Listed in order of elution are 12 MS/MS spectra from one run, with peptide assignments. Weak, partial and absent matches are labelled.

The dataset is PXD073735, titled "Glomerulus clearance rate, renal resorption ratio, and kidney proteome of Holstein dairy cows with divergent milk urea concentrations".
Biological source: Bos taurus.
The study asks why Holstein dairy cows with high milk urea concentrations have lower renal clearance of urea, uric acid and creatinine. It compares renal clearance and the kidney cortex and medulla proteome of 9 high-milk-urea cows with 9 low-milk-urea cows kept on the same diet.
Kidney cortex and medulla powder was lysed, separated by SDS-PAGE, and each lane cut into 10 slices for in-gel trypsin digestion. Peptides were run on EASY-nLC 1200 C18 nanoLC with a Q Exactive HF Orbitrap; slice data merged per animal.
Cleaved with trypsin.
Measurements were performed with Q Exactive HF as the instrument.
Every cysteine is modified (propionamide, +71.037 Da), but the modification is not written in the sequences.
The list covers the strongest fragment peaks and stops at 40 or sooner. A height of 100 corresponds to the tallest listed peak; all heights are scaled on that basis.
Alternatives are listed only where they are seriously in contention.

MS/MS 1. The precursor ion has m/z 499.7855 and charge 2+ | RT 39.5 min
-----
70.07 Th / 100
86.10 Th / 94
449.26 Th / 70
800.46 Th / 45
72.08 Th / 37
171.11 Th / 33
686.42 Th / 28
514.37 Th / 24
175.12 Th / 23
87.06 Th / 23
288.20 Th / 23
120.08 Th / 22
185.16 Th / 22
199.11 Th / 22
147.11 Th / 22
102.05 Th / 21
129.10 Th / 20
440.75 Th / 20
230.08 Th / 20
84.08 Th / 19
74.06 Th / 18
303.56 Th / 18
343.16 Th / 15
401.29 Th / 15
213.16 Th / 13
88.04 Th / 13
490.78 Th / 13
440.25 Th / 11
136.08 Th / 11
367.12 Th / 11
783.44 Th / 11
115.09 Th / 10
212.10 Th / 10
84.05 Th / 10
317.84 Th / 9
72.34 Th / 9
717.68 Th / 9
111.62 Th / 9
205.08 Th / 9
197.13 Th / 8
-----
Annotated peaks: y1 +R (175.12) | y2 +I (288.20) | y3 +L (401.29) | y4 +I (514.37) | y6 +GD (686.42) | y7 +N (800.46) | y8(2+) +P (449.26) | b2 +TP (199.11) | y8-18(2+) (440.25) | y8-17(2+) (440.75) | a1 (74.06) | a2 (171.11) | precursor-18(2+) (490.78) | PN internal (212.10) | immonium P (70.07) | immonium L/I (86.10) | immonium N (87.06) | immonium D (88.04)
Putative peptide: TPNGDILIR
Chance of being right: 99%
Backbone bonds with an ion: 7 of 8 | Neutral mass: 997.556 Da | Termini: one end was not made by the enzyme | Order taken from the database: G4-D5

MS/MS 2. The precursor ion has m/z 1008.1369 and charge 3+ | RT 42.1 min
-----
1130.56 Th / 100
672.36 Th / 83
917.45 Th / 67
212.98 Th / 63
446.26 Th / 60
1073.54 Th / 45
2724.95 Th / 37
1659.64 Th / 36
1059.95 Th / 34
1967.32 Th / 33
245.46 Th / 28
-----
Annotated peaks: y4 (446.26) | y6 +PE (672.36) | y9 +SGT (917.45) | y11 +GV (1073.54) | y12 +G (1130.56)
Putative peptide: ERTDLSQGDDAADTTSEVGGVSGTPEPTTK selected as M+1
Chance of being right: 60%
Neutral mass: 3021.389 Da (M+1 peak)

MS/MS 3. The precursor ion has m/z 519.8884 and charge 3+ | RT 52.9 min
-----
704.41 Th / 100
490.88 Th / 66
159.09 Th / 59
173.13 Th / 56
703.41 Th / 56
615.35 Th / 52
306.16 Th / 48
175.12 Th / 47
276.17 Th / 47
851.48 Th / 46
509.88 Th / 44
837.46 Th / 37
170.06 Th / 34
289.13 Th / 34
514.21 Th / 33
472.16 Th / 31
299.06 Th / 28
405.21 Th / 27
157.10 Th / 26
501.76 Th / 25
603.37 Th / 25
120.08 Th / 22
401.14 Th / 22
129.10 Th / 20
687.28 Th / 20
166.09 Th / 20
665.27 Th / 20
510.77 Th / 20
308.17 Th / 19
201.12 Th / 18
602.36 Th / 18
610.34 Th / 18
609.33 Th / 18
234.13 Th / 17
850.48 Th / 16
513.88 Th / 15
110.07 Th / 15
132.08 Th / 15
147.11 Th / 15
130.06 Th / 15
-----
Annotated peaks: y1 +R (175.12) | y2 +T (276.17) | y3 +E (405.21) | y5 +PL (615.35) | y5(2+) (308.17) | y11(2+) (687.28) | y12(3+) +P (490.88) | a2 (157.10) | precursor-18(3+) (513.88) | precursor-17(3+) (514.21) | immonium F (120.08)
Putative peptide: SPDFTNENPLETR + a calcium ion in place of two protons (+37.947 Da) (site open)
Chance of being right: 40%
Neutral mass: 1556.643 Da

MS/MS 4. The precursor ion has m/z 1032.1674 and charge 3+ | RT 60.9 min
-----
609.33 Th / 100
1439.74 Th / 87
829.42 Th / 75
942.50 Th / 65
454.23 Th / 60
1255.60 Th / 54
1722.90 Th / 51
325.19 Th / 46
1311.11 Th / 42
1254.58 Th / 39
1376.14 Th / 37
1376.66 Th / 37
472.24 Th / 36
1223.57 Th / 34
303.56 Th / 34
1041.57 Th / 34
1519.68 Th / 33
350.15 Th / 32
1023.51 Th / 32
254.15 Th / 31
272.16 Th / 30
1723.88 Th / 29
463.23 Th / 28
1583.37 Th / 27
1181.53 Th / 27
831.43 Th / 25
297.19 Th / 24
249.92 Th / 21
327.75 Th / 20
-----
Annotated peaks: y5 (609.33) | y7 +GY (829.42) | y8 +I (942.50) | y9 +V (1041.57) | y13 (1439.74) | y16 +PSV (1722.90) | y19(2+) +ADH (1023.51) | y23(2+) (1254.58) | y24(2+) +I (1311.11) | b3 +LGT (272.16) | b5 +AE (472.24) | y22-17(2+) (1181.53) | b3-18 (254.15) | b4-18 (325.19) | b5-18 (454.23) | DHP internal (350.15) | PHDI internal (463.23)
Putative peptide: LGTAEIEDAM(ox)ADHPSVPETAVIGYPHDIK selected as M+2
Chance of being right: 90%
Backbone bonds with an ion: 10 of 28 | Neutral mass: 3093.480 Da (M+2 peak) | Order taken from the database: L1-T3, A4-E5, E7-M10, A11-H13, P14-V16, P17-A20, G23-Y24, P25-K29

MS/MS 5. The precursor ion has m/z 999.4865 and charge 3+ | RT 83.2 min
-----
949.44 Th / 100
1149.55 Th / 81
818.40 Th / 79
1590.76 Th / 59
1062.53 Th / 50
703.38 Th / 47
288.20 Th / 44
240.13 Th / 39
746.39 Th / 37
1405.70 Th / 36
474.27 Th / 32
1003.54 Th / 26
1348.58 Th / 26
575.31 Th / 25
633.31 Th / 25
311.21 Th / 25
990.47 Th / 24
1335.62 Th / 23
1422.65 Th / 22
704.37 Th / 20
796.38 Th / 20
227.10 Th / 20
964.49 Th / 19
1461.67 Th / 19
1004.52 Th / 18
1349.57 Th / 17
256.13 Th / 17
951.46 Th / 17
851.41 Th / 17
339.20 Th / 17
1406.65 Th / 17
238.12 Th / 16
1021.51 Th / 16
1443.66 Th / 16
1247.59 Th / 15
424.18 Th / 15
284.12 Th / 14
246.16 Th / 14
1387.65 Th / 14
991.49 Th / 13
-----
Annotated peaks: y2 +IR (288.20) | y4 +GE (474.27) | y5 +T (575.31) | y6 +Q (703.38) | y7 +D (818.40) | y8 +M (949.44) | y9 +L (1062.53) | y10 +S (1149.55) | y11 +W (1335.62) | y12 +S (1422.65) | y14 +PA (1590.76) | b7 (851.41) | b8 +L (964.49) | b9 +G (1021.51) | b11 +PE (1247.59) | b13 +GT (1405.70) | b13-18 (1387.65) | PE internal (227.10) | GTP-18 internal (238.12) | GTP internal (256.13) | GPE internal (284.12)
Putative peptide: AFPTFCLLGPEGTPASWSLMDQTGEIR selected as M+1
Chance of being right: 99%
Backbone bonds with an ion: 15 of 26 | Neutral mass: 2995.438 Da (M+1 peak) | Order taken from the database: A1-L7, P10-E11, G12-T13, P14-A15, G24-E25, I26-R27

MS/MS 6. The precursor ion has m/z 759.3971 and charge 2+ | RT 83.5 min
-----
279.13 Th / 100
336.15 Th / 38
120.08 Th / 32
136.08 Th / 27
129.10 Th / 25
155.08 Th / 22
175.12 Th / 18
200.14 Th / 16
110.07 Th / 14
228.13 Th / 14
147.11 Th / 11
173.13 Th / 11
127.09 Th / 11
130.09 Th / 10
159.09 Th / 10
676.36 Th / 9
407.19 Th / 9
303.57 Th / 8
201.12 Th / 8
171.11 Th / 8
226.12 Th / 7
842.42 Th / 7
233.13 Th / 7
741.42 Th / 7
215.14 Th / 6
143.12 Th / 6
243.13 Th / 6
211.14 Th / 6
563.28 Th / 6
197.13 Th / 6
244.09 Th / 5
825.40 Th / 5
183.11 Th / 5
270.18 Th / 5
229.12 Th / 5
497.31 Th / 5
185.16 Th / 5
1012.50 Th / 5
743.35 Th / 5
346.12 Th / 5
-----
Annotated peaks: y2 +PY (279.13) | y3 +G (336.15) | y4 +A (407.19) | y6 +GV (563.28) | y7 +L (676.36) | b2 +NI (228.13) | b7 (743.35) | b8 +V (842.42) | b8-17 (825.40) | a2 (200.14) | GP-28 internal (127.09) | LG-28 internal (143.12) | GP internal (155.08) | LG internal (171.11) | IT-18 internal (197.13) | IT internal (215.14) | AGP internal (226.12) | EL internal (243.13) | LGV internal (270.18) | TDE internal (346.12) | immonium Y (136.08)
Putative peptide: NITDELGVLGVAGPY
Chance of being right: 99%
Backbone bonds with an ion: 7 of 14 | Neutral mass: 1516.780 Da | Termini: one end was not made by the enzyme | Order taken from the database: N1-I2, T3-G7, G10-V11, P14-Y15

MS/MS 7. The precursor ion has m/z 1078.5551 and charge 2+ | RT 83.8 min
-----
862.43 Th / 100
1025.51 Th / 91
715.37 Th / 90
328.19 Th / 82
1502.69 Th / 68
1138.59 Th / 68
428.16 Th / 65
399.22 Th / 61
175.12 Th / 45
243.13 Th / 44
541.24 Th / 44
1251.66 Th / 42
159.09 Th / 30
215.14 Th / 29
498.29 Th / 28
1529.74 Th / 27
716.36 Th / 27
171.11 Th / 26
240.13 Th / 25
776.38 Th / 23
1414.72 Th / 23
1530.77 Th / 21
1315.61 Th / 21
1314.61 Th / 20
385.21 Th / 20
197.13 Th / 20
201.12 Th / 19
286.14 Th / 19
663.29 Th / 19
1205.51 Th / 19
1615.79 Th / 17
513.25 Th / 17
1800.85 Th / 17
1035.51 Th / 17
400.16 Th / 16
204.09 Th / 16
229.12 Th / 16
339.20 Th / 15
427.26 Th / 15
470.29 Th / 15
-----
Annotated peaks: y1 +R (175.12) | y6 (715.37) | y7 +F (862.43) | y8 +Y (1025.51) | y9 +L (1138.59) | y10 +L (1251.66) | y11 +Y (1414.72) | y12 +D (1529.74) | y15 +N(deam)GV (1800.85) | b2 +IE (243.13) | a2 (215.14) | PV internal (197.13) | VT internal (201.12) | IN(deam) internal (229.12) | IN(deam)G internal (286.14) | IN(deam)GV internal (385.21)
Putative peptide: IEIN(deam)GVDYLLYFPVTQDR
Chance of being right: 75%
Runners-up: IEINGVDYLLYFPVTQDR selected as M+1 15%
A deamidated peptide is hard to tell from a heavier isotope of the unmodified one.
Neutral mass: 2155.096 Da

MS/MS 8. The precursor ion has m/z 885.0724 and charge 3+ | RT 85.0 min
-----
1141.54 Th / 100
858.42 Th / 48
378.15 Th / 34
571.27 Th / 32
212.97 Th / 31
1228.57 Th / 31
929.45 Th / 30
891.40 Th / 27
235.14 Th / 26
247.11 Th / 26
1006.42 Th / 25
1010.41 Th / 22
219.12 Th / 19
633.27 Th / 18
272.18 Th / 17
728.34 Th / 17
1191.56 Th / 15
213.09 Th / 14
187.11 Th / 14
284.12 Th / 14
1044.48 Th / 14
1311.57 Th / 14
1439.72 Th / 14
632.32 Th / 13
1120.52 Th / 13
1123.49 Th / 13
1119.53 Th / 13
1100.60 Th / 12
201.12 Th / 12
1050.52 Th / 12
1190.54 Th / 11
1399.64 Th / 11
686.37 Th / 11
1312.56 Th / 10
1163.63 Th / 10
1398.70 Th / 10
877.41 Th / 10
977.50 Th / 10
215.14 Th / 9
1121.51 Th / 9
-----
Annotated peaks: y6 (632.32) | y8 +PE (858.42) | y9 +A (929.45) | y10 +D (1044.48) | y11 +P (1141.54) | y11(2+) (571.27) | y12 +S (1228.57) | b2 +M(ox)V (247.11) | b3 +M (378.15) | b8 (1010.41) | b9 +L (1123.49) | b10-64 (1190.54) | a2 (219.12) | LS internal (201.12) | PD internal (213.09) | PDA internal (284.12) | PSWFD internal (633.27)
Putative peptide: M(ox)VMPSWFDLMGLSPDAPEDEAGIK selected as M+1
Chance of being right: 85%
Runners-up: MVM(ox)PSWFDLMGLSPDAPEDEAGIK selected as M+1 5%
Localization is not certain.
Backbone bonds with an ion: 10 of 23 | Neutral mass: 2652.195 Da (M+1 peak) | Order taken from the database: M1-V2, P4-D8, M10-L12, P17-E18, D19-K24

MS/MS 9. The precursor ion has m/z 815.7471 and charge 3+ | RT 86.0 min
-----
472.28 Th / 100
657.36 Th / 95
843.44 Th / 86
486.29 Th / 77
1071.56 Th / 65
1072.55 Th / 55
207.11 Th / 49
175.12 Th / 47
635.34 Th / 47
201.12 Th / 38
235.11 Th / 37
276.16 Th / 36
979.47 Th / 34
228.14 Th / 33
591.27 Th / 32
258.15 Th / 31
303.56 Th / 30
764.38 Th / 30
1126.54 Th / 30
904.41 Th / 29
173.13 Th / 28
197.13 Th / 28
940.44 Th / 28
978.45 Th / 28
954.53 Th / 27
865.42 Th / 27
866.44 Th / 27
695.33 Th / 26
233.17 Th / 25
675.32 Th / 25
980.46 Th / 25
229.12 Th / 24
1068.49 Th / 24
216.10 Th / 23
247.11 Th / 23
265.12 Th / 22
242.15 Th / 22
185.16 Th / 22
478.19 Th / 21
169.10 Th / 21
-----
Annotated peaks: y2 +EK (276.16) | y4 +PL (486.29) | y6 +GN (657.36) | y7 +W (843.44) | b2 +YT (265.12) | b10 (1126.54) | y2-18 (258.15) | y15-17(2+) (866.44) | b2-18 (247.11)
Putative peptide: YTITESGFLNFVDIWGNPLEK selected as M+2
Chance of being right: 90%
Backbone bonds with an ion: 6 of 20 | Neutral mass: 2444.219 Da (M+2 peak) | Order taken from the database: Y1-T2, I3-N10, F11-I14, G16-N17, P18-L19, E20-K21

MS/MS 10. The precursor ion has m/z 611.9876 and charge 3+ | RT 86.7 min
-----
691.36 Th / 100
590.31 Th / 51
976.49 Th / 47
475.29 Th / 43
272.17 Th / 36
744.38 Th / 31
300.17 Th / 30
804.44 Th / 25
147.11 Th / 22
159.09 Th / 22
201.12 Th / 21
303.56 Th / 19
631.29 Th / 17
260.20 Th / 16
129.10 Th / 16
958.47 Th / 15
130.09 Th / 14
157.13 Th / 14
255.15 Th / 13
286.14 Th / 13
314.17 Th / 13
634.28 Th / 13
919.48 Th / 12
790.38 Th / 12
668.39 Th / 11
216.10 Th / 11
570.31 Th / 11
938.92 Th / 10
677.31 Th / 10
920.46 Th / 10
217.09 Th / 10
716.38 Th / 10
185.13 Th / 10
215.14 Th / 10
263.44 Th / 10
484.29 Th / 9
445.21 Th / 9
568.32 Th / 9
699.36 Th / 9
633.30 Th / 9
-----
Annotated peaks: y1 +K (147.11) | y2 +L (260.20) | y4 +SQ (475.29) | y5 +D (590.31) | y6 +T (691.36) | y7 +L (804.44) | y8 +D (919.48) | y9 +G (976.49) | b2 +WL (300.17) | b4 +LA (484.29) | b6 +EM (744.38) | y1-18 (129.10) | y1-17 (130.09) | a2 (272.17) | a6 (716.38) | LA-28 internal (157.13) | LA internal (185.13) | LT internal (215.14) | SQ internal (216.10) | LGD internal (286.14) | LAE internal (314.17) | immonium W (159.09)
Putative peptide: WLLAEMLGDLTDSQLK selected as M+1
Chance of being right: 99%
Backbone bonds with an ion: 11 of 15 | Neutral mass: 1832.941 Da (M+1 peak) | Order taken from the database: W1-L2, L3-A4, E5-M6, S13-Q14

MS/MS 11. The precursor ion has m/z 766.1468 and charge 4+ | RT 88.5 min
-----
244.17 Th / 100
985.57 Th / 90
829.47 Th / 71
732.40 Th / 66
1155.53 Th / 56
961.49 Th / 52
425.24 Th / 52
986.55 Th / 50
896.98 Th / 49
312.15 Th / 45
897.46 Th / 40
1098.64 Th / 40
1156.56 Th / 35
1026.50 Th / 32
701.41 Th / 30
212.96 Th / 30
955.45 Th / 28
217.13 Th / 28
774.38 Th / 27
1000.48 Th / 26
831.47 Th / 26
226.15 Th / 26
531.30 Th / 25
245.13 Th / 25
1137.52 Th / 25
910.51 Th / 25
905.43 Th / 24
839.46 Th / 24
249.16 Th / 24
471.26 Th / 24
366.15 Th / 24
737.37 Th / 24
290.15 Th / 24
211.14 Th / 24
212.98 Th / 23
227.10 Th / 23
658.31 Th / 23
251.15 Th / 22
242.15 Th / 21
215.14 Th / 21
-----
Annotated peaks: y2 +PK (244.17) | y6 (701.41) | y8 +GA (829.47) | y10 +GV (985.57) | y11 +L (1098.64) | y14(2+) +MYA (732.40) | y16(2+) +TI (839.46) | y17(2+) +D (896.98) | b2 +FP (245.13) | b8 (955.45) | b9 +A (1026.50) | b10 +E (1155.53) | y2-18 (226.15) | y4-18(2+) (242.15) | b7-18 (774.38) | b10-18 (1137.52) | a2 (217.13) | PL internal (211.14) | TI internal (215.14) | EP internal (227.10) | MYA internal (366.15)
Putative peptide: FPPLYSSYAELDTIMYALGVGASIKEPK selected as M+1
Chance of being right: 90%
Backbone bonds with an ion: 12 of 27 | Neutral mass: 3060.558 Da (M+1 peak) | Order taken from the database: F1-P2, P3-Y8, T13-I14, M15-A17, G19-V20, G21-A22, S23-E26, P27-K28

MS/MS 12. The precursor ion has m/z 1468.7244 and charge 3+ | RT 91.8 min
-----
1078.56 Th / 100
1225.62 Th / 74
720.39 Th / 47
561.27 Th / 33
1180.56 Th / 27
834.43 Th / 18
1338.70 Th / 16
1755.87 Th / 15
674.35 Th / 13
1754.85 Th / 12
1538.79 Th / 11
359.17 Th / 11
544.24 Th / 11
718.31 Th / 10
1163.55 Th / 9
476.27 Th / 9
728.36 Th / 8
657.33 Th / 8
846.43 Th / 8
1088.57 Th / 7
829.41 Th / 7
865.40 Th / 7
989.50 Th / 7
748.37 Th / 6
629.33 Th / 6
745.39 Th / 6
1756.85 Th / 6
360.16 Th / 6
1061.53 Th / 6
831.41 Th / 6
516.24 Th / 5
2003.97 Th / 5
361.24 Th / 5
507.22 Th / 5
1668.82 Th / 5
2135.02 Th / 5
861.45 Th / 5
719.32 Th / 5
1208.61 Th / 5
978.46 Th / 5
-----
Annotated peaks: y3 +LTK (361.24) | y4 +D (476.27) | y6 +PF (720.39) | y7 +N (834.43) | y9 +PF (1078.56) | y10 +F (1225.62) | y11 +I (1338.70) | y13 +AE (1538.79) | y15 +SE (1754.85) | b5 (561.27) | b6 +I (674.35) | b7 +A (745.39) | b8 +T (846.43) | b11 +GNY (1180.56) | y9-17 (1061.53) | b5-17 (544.24) | b6-17 (657.33) | b7-17 (728.36) | b8-17 (829.41) | QVM internal (359.17) | PSWTLY internal (748.37) | y15 M+1 (1755.87)
Putative peptide: DLFNAIATGNYPSWTLYIQVMTFSEAEIFPFNPFDLTK selected as M+3
Chance of being right: 90%
Backbone bonds with an ion: 14 of 37 | Neutral mass: 4403.151 Da (M+3 peak) | Order taken from the database: D1-A5, G9-Y11, P12-F23, S24-E25, A26-E27, P30-F31, P33-F34, L36-K38